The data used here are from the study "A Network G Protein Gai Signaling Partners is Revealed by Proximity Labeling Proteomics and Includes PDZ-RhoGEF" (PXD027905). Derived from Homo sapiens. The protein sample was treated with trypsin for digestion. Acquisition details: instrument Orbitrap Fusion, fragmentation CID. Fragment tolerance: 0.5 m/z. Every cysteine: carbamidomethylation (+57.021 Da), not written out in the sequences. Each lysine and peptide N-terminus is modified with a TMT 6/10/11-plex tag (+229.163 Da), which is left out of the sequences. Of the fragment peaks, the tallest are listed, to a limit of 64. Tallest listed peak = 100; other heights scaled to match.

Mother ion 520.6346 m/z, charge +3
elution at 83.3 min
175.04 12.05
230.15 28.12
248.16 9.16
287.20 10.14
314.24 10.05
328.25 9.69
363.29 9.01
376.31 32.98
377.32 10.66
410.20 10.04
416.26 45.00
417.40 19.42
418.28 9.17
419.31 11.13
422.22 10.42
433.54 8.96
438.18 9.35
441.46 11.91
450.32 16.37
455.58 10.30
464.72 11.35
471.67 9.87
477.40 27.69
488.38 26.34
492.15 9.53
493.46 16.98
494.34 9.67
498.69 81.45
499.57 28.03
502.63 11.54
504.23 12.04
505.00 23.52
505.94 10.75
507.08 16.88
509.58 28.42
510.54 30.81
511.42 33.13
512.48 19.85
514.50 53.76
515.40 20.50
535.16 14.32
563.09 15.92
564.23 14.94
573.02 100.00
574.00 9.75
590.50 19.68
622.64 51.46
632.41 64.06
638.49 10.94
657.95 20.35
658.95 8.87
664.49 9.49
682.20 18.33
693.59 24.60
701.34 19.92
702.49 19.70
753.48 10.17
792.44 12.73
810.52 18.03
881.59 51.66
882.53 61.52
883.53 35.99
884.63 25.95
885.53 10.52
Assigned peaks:
175.04  y1
416.26  y4
632.41  y6
792.44  y7
328.25  b4^2
464.72  b6^2
573.02  b8^2
622.64  b9^2
657.95  b10^2
693.59  b11^2
Proposed peptides:
  RGVLLCTDVAAR (99%)
Error: +0.2 ppm
Share of listed intensity explained: 25%
Bond coverage: 7 of 11
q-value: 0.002
Protein: ATP-dependent DNA helicase DDX31 (DDX31, Q9H8H2)
Protein positions: 579-590
Measured neutral mass: 1558.882 Da